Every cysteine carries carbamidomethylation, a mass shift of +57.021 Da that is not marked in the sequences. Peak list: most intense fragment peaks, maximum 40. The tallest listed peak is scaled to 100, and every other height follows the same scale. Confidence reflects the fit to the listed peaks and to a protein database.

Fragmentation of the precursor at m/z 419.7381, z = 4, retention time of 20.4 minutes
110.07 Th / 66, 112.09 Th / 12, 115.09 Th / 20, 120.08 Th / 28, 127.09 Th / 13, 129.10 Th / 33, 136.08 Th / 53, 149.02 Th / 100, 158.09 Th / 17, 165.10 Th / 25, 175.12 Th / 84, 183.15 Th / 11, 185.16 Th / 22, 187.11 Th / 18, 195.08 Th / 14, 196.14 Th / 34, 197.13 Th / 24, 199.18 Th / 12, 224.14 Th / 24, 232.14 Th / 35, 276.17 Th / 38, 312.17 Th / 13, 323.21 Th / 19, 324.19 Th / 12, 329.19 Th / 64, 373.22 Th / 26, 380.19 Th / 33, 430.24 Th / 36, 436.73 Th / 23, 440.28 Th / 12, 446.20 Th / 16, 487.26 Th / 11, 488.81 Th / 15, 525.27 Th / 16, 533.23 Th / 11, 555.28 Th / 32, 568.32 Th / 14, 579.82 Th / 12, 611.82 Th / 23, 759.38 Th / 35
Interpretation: QLVLLHREEGAGPTR (0.90)
PTMs: none | Theoretical neutral mass: 1674.9166 Da | Mass error: +4.0 ppm | Share of listed intensity explained: 38% | Bonds covered: 6 of 14 | Source protein: Patatin-like phospholipase domain-containing protein 6 (PNPLA6, Q8IY17) | Observed mass: 1674.923 Da | Residues whose order the peaks leave open: Q1-L4, H6-A11
Labelled peaks:
110.07,immonium H
112.09,immonium R-NH3
158.09,y1-NH3
175.12,y1
187.11,y3^2
224.14,b2-H2O
276.17,y2
323.21,b3-H2O
324.19,b3-NH3
373.22,y3
430.24,y4
555.28,y10^2
579.82,b10-NH3^2
611.82,y11^2

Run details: The sample was obtained from Homo sapiens. Experimental condition: strain: HUVEC (primary human umbilical vein endothelial cells); material: endothelial cells; treatment: interleukin 1-beta; extract: cytoplasmic fraction; method: Q Exactive, data-dependent acquisition, label-free. Proteins were digested with trypsin. Precursor fragmentation: HCD.